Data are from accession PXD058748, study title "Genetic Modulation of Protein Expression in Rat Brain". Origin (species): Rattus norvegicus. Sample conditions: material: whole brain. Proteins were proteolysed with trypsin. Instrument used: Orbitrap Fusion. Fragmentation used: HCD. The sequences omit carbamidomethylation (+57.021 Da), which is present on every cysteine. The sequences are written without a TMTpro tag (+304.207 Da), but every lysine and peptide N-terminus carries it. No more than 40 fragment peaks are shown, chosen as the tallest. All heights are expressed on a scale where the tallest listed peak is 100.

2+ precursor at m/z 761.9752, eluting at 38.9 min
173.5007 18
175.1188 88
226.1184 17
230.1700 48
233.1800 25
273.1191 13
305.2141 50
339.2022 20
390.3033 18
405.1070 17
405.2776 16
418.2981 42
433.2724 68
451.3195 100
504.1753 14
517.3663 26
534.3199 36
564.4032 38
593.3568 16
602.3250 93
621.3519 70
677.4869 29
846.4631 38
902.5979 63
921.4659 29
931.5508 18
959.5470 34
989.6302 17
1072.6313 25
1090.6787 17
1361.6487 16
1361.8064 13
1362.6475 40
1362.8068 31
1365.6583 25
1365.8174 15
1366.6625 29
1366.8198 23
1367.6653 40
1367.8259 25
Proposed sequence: QTSPQLIK (0.99)
Mods: only the fixed ones; Elemental formula: C56[13C]14H121N13[15N]4O19; Matched intensity: 49%; Backbone bonds with an ion: 6 of 7; Order not fixed by the main ion series: P4-Q5
Interpreted peaks:
internal-PQ	226.1184
intact tag	305.2141
internal-PQL	339.2022
a1	405.2776
b1	433.2724
y1	451.3195
b2	534.3199
y2	564.4032
a3	593.3568
b3	621.3519
y3	677.4869
b5	846.4631
y5	902.5979
a6	931.5508
b6	959.5470
y6	989.6302
b7	1072.6313
y7	1090.6787